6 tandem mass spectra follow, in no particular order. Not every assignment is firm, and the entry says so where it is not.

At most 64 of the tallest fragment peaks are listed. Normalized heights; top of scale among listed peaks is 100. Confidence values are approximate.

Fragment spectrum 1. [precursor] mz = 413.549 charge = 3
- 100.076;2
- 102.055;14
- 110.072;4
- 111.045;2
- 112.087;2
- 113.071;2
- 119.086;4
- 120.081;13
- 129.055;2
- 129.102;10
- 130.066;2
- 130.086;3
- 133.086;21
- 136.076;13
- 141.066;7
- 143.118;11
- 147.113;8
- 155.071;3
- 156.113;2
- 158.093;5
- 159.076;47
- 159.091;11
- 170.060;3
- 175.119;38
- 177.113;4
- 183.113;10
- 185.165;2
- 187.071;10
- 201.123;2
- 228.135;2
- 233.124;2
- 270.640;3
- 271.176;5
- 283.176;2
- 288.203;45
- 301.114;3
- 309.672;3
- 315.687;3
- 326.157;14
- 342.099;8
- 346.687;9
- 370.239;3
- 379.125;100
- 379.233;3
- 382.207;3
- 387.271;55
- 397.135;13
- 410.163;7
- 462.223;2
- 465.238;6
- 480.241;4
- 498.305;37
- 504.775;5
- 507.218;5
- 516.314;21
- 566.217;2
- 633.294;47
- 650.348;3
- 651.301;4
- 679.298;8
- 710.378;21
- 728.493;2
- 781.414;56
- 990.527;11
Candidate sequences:
* DAGTIAGLEVLR with an aluminium ion in place of three protons (+23.958 Da) (unlocalised) (90%)
Peak annotations:
m/z 175.119: y1+
m/z 288.203: y2+
m/z 387.271: y3+
m/z 270.640: y4++
m/z 710.378: y6+
m/z 781.414: y7+
m/z 187.071: b2+
m/z 158.093: y1-NH3+
m/z 271.176: y2-NH3+
m/z 346.687: y6-H2O++
m/z 382.207: y7-H2O++
m/z 159.076: a2+
m/z 112.087: immonium R-NH3

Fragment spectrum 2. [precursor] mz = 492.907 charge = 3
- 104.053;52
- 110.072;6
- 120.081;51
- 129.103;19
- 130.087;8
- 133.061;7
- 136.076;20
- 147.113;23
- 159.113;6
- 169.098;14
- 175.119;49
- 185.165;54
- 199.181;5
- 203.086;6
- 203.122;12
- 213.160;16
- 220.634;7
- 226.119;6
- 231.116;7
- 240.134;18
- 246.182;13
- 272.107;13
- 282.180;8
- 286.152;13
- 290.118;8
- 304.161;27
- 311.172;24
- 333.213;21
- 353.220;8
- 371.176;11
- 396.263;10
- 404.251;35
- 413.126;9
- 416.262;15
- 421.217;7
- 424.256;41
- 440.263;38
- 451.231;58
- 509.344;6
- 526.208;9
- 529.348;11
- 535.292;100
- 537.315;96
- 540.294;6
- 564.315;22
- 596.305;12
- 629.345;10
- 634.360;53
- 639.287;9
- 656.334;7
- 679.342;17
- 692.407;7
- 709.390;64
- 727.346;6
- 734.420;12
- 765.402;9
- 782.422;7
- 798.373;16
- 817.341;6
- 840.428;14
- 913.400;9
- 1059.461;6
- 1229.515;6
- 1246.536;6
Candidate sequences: no peptide assigned

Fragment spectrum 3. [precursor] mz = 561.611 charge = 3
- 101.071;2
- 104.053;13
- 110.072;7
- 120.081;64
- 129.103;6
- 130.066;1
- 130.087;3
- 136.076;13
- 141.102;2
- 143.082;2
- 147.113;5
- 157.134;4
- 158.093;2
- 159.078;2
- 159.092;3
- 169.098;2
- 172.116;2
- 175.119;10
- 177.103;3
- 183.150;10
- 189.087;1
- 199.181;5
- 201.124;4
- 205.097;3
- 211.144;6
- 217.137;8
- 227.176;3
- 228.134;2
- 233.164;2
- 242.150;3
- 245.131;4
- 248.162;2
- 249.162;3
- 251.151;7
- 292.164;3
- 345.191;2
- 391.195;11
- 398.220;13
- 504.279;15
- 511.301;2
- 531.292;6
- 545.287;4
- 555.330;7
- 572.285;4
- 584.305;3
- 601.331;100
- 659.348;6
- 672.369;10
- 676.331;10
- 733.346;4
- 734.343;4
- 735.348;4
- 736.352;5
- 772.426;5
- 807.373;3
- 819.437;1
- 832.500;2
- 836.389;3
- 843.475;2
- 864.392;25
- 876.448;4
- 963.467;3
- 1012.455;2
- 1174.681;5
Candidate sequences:
* LHFFMMGFAPLT(fo)SR (45%)
* LHFFMMGFAPLTS(fo)R (45%)
Localization is not certain.
Peak annotations, taking the likeliest candidate:
m/z 175.119: y1+
m/z 391.195: y3+
m/z 504.279: y4+
m/z 601.331: y5+
m/z 672.369: y6+
m/z 819.437: y7+
m/z 251.151: b2+
m/z 398.220: b3+
m/z 545.287: b4+
m/z 676.331: b5+
m/z 807.373: b6+
m/z 864.392: b7+
m/z 158.093: y1-NH3+
m/z 584.305: y5-NH3+
m/z 292.164: y5-H2O++
m/z 141.102: internal AP-CO
m/z 169.098: internal AP
m/z 177.103: internal GF-CO
m/z 183.150: internal PL-CO
m/z 205.097: internal GF
m/z 211.144: internal PL
m/z 104.053: immonium M
m/z 110.072: immonium H
m/z 120.081: immonium F

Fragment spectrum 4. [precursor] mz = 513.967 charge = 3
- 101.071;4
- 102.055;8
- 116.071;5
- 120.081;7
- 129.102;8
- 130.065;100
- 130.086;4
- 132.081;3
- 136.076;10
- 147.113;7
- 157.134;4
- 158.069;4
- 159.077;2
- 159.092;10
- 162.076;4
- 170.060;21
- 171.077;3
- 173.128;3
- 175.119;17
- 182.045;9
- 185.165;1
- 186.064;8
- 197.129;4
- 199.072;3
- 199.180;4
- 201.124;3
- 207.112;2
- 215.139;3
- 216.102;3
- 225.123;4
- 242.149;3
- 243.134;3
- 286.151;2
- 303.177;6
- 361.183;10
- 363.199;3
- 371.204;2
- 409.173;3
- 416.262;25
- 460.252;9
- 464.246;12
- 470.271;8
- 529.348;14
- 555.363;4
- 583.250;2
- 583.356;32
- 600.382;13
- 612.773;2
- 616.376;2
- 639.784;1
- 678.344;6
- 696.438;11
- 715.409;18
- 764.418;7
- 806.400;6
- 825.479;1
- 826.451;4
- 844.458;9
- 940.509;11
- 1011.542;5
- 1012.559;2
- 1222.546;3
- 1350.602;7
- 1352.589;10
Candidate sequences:
* VRN(deam)VLLEDALLQR (98%)
Peak annotations:
m/z 175.119: y1+
m/z 303.177: y2+
m/z 416.262: y3+
m/z 529.348: y4+
m/z 600.382: y5+
m/z 715.409: y6+
m/z 844.458: y7+
m/z 371.204: b3+
m/z 470.271: b4+
m/z 583.356: b5+
m/z 696.438: b6+
m/z 825.479: b7+
m/z 940.509: b8+
m/z 1011.542: b9+
m/z 286.151: y2-NH3+
m/z 120.081: b2-NH3++
m/z 555.363: a5+
m/z 101.071: immonium Q
m/z 102.055: immonium E

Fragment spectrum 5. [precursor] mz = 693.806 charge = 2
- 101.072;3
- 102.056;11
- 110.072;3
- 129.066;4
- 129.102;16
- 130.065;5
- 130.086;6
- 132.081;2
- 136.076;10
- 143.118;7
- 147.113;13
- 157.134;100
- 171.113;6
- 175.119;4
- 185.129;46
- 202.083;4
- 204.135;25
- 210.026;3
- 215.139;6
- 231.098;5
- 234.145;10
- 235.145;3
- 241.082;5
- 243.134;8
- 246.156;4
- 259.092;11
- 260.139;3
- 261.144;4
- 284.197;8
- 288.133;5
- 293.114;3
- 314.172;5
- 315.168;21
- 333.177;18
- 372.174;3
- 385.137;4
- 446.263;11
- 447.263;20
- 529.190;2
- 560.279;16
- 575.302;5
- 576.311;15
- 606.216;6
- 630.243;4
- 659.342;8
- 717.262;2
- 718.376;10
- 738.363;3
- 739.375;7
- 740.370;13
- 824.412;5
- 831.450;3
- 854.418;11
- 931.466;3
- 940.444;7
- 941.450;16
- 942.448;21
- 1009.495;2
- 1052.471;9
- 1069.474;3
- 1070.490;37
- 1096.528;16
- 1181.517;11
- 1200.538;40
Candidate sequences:
* GLLAADESTGSC(triox)SK (40%)
* something else (60%)
Peak annotations:
m/z 147.113: y1+
m/z 234.145: y2+
m/z 385.137: y3+
m/z 529.190: y5+
m/z 630.243: y6+
m/z 717.262: y7+
m/z 171.113: b2+
m/z 284.197: b3+
m/z 129.102: y1-H2O+
m/z 130.086: y1-NH3+
m/z 143.118: a2+
m/z 102.056: immonium E

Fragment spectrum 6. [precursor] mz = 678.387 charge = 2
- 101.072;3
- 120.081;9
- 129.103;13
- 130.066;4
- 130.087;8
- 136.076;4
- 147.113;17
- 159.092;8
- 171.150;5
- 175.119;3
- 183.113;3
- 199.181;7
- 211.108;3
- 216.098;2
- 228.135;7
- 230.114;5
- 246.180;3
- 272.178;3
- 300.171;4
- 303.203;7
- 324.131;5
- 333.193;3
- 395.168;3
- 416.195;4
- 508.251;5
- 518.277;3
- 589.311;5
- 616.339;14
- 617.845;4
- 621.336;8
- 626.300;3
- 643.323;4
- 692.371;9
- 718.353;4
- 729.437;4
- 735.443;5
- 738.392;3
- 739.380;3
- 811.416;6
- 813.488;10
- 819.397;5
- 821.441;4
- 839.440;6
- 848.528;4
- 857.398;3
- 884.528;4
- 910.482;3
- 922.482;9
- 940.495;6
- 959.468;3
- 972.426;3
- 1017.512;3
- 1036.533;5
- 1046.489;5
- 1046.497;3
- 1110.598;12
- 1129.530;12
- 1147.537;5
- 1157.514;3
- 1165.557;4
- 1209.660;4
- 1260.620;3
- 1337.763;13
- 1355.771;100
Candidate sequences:
* EH(cam)ALLAFTLGVK (60%)
* (cam)-EHALLAFTLGVK (5%)
* something else (35%)
Localization is not certain.
Peak annotations, taking the likeliest candidate:
m/z 147.113: y1+
m/z 246.180: y2+
m/z 303.203: y3+
m/z 735.443: y7+
m/z 848.528: y8+
m/z 324.131: b2+
m/z 395.168: b3+
m/z 508.251: b4+
m/z 621.336: b5+
m/z 692.371: b6+
m/z 839.440: b7+
m/z 940.495: b8+
m/z 1110.598: b10+
m/z 1209.660: b11+
m/z 129.103: y1-H2O+
m/z 130.087: y1-NH3+
m/z 821.441: b7-H2O+
m/z 922.482: b8-H2O+
m/z 518.277: b9-H2O++
m/z 1355.771: precursor+
m/z 120.081: immonium F

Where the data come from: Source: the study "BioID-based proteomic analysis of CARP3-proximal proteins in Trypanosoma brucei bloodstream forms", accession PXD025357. The analysed material came from Trypanosoma brucei. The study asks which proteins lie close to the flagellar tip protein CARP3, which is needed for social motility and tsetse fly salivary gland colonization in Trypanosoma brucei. Protein digestion was performed with trypsin. Measured on Q Exactive. Processing: isotope clusters collapsed and converted to charge 1; other peaks left as measured.